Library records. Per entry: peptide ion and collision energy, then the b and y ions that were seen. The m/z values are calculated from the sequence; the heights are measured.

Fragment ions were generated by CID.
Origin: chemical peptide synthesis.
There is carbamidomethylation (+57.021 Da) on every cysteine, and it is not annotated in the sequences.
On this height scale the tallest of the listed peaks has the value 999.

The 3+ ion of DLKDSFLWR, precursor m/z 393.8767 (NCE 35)
175.119 63 y1
181.103 17 y2^2+
229.118 66 b2
237.645 256 y3^2+
280.140 22 b5^2+
311.179 28 y4^2+
353.674 192 b6^2+
354.695 10 y5^2+
357.213 18 b3
361.198 721 y2
410.216 198 b7^2+
412.208 6 y6^2+
472.240 7 b4
474.282 581 y3
476.256 999 y7^2+
503.256 16 b8^2+
532.798 10 y8^2+
559.272 72 b5
621.351 7 y4
706.341 306 b6
708.383 22 y5
819.425 18 b7
823.410 1 y6

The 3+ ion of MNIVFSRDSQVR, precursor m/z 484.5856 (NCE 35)
137.597 1 y2^2+
175.119 27 y1
245.143 17 y4^2+
246.091 357 b2
274.187 45 y2
359.175 218 b3
380.707 43 y6^2+
402.246 52 y3
424.223 201 y7^2+
424.726 201 b7^2+
458.243 88 b4
482.239 1 b8^2+
489.278 41 y4
497.757 777 y8^2+
525.755 15 b9^2+
547.291 999 y9^2+
589.785 23 b10^2+
603.833 980 y10^2+
604.305 787 y5
605.312 111 b5
639.319 54 b11^2+
660.855 975 y11^2+
692.344 17 b6
760.406 3 y6
963.472 1 b8
994.506 1 y8
1050.504 1 b9
1093.575 1 y9

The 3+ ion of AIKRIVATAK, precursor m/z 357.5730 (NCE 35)
147.113 36 y1
157.115 172 b3^2+
160.102 1 y3^2+
185.128 50 b2
195.621 2 y4^2+
218.150 9 y2
235.166 10 b4^2+
245.155 1 y5^2+
291.708 15 b5^2+
301.697 2 y6^2+
313.223 13 b3
319.198 20 y3
341.242 33 b6^2+
376.761 20 b7^2+
379.748 64 y7^2+
390.235 67 y4
427.285 25 b8^2+
443.795 999 y8^2+
462.803 98 b9^2+
469.325 7 b4
489.303 18 y5
500.337 110 y9^2+
582.409 7 b5
602.387 7 y6
681.477 7 b6
752.514 11 b7
758.488 6 y7
853.562 1 b8

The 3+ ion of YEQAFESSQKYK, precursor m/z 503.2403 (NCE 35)
147.113 39 y1
155.592 5 y2^2+
219.639 16 y3^2+
283.668 6 y4^2+
293.113 890 b2
310.176 92 y2
421.172 172 b3
435.222 96 y7^2+
438.271 47 y3
492.209 225 b4
508.756 177 y8^2+
544.275 734 y9^2+
566.330 55 y4
639.277 63 b5
653.362 91 y5
672.825 999 y11^2+
681.304 22 b11^2+
740.394 225 y6
768.320 77 b6
855.352 11 b7
869.436 72 y7
942.384 6 b8
1016.505 56 y8
1070.443 21 b9
1087.542 17 y9
1198.537 10 b10
1215.600 1 y10

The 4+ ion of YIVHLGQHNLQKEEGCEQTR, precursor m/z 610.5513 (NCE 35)
175.119 2 y1
257.145 3 b4^2+
267.138 1 y4^2+
276.167 16 y2
277.155 84 b2
342.197 1 b6^2+
347.153 8 y5^2+
354.854 7 b9^3+
375.664 6 y6^2+
376.223 18 b3
379.505 4 y9^3+
404.225 34 y3
406.227 2 b7^2+
440.185 4 y7^2+
459.886 6 y11^3+
474.756 53 b8^2+
477.933 6 b12^3+
504.706 9 y8^2+
513.282 34 b4
520.948 10 b13^3+
531.778 95 b9^2+
533.268 90 y4
543.586 126 y13^3+
563.962 40 b14^3+
568.754 39 y9^2+
586.273 18 y14^3+
588.320 27 b10^2+
605.280 6 y15^3+
626.366 42 b5
632.783 25 y10^2+
636.312 8 b16^3+
652.349 38 b11^2+
679.327 13 b17^3+
683.388 99 b6
688.661 455 y17^3+
689.325 405 y11^2+
693.298 25 y5
716.396 188 b12^2+
721.684 999 y18^3+
722.013 999 b18^3+
746.346 198 y12^2+
750.320 85 y6
755.695 2 b19^3+
759.378 111 y19^3+
780.918 9 b13^2+
811.446 36 b7
814.876 68 y13^2+
845.439 17 b14^2+
873.950 12 b15^2+
879.362 51 y7
907.416 127 y15^2+
948.505 9 b8
953.965 4 b16^2+
963.958 164 y16^2+
1008.405 37 y8
1018.486 3 b17^2+
1032.487 4 y17^2+
1062.548 1 b9
1082.022 1 y18^2+
1082.516 1 b18^2+
1136.500 14 y9
1138.564 4 y19^2+
1175.632 2 b10
1264.559 2 y10
1303.691 1 b11
1377.643 1 y11

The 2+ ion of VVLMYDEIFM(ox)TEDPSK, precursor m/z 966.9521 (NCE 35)
312.228 107 b3
331.198 786 y3
443.269 125 b4
446.225 689 y4
542.255 7 y9^2+
575.267 230 y5
606.332 189 b5
664.290 1 y11^2+
676.315 926 y6
721.359 207 b6
745.821 36 y12^2+
811.342 213 y13^2+
823.350 999 y7
850.401 386 b7
867.884 844 y14^2+
917.418 53 y15^2+
963.486 7 b8
970.419 52 y8
1083.503 504 y9
1110.554 366 b9
1212.545 391 y10
1257.589 496 b10
1327.572 771 y11
1358.637 175 b11
1487.680 325 b12
1490.635 745 y12
1602.707 578 b13
1621.676 319 y13
1699.759 9 b14
1734.760 105 y14
1786.791 69 b15
1833.828 1 y15

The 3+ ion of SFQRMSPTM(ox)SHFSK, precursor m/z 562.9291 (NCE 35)
191.110 12 y3^2+
234.145 83 y2
235.108 310 b2
260.137 37 b4^2+
303.156 37 y5^2+
325.658 21 b5^2+
363.166 42 b3
369.174 116 b6^2+
376.673 43 y6^2+
381.213 123 y3
417.700 62 b7^2+
427.197 53 y7^2+
468.224 115 b8^2+
475.724 271 y8^2+
518.272 152 y4
519.240 216 y9^2+
519.267 216 b4
541.742 999 b9^2+
585.258 33 b10^2+
605.304 248 y5
650.308 103 b5
653.787 148 b11^2+
662.810 185 y11^2+
726.840 984 y12^2+
727.321 984 b12^2+
737.340 429 b6
752.340 229 y6
770.837 141 b13^2+
800.374 54 y13^2+
834.393 21 b7
853.387 279 y7
935.440 54 b8
950.440 165 y8
1037.472 20 y9
1082.476 16 b9
1168.513 3 y10
1169.508 16 b10
1306.567 1 b11
1324.614 2 y11

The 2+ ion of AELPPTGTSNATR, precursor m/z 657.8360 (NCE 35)
201.087 44 b2
276.167 13 y2
314.171 91 b3
347.204 10 y3
353.678 4 y7^2+
404.201 4 y8^2+
411.224 46 b4
452.728 21 y9^2+
461.247 13 y4
508.277 14 b5
548.279 78 y5
557.796 999 y11^2+
609.324 45 b6
622.318 26 y12^2+
649.326 428 y6
666.346 13 b7
706.348 72 y7
767.393 29 b8
807.396 19 y8
854.425 11 b9
904.448 210 y9
968.468 10 b10
1001.501 539 y10
1039.505 16 b11
1114.585 29 y11
1140.553 32 b12

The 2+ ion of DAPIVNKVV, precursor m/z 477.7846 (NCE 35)
187.071 21 b2
217.155 35 y2
279.684 1 y5^2+
284.124 9 b3
336.226 1 y6^2+
345.250 12 y3
369.711 289 b7^2+
384.753 959 y7^2+
397.208 33 b4
419.245 999 b8^2+
420.271 31 y8^2+
459.293 52 y4
496.277 41 b5
558.361 48 y5
610.320 17 b6
671.445 14 y6
738.414 224 b7
768.498 56 y7
837.483 703 b8
839.535 12 y8